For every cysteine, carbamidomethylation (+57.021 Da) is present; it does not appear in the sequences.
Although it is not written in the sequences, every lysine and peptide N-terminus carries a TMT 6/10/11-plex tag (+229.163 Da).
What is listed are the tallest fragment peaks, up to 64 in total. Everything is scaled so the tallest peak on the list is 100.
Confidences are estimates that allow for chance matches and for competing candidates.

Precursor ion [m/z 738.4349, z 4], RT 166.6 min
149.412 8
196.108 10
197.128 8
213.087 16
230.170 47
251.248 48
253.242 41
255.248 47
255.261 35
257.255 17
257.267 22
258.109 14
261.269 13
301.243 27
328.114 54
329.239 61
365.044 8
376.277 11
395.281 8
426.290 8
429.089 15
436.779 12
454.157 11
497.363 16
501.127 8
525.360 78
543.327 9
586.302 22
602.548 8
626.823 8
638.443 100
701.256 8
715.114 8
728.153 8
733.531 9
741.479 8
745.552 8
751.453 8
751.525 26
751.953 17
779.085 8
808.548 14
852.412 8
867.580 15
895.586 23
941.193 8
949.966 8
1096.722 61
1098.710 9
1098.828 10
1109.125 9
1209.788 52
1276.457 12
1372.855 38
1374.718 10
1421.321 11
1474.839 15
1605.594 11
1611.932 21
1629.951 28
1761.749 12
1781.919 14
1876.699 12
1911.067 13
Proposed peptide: VPVILGSPDDVQEYISIYKK
Certainty: confident
PTMs: only the fixed ones
Formula: C129[13C]12H227N26[15N]3O38
Calculated monoisotopic mass: 2949.7035 Da
Precursor mass error: +2.4 ppm
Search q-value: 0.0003
Precursor neutral mass: 2949.710 Da
Order not fixed by the main ion series: P8-V11, S16-Y18
What each peak is: 638.443: b4, 525.360: b3, 1096.722: y5, 329.239: b1, 328.114: int(PDD), 1209.788: y6, 230.170: cleaved tag, 1372.855: y7, 1629.951: y9, 301.243: a1, 751.525: b5, 895.586: b7, 1611.932: y9-H2O, 497.363: a3, 213.087: int(PD), 867.580: a7, 258.109: int(QE), 808.548: b6, 376.277: y1, 733.531: y2, 751.453: y8++, 197.128: int(PV), 426.290: b2

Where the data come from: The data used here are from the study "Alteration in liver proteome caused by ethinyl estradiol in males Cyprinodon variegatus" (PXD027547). The sample derives from Cyprinodon variegatus. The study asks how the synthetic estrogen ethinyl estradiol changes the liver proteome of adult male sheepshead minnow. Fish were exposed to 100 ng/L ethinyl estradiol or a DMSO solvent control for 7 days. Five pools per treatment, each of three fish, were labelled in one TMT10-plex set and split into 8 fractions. Sample details: run type: fraction series; material: liver; sex: male; TMT mix: 5 ethinyl estradiol 100 ng/L pools and 5 solvent control (DMSO) pools; time: 7 days exposure. The peptides result from digestion with trypsin. Spectra were acquired on LTQ Orbitrap Elite.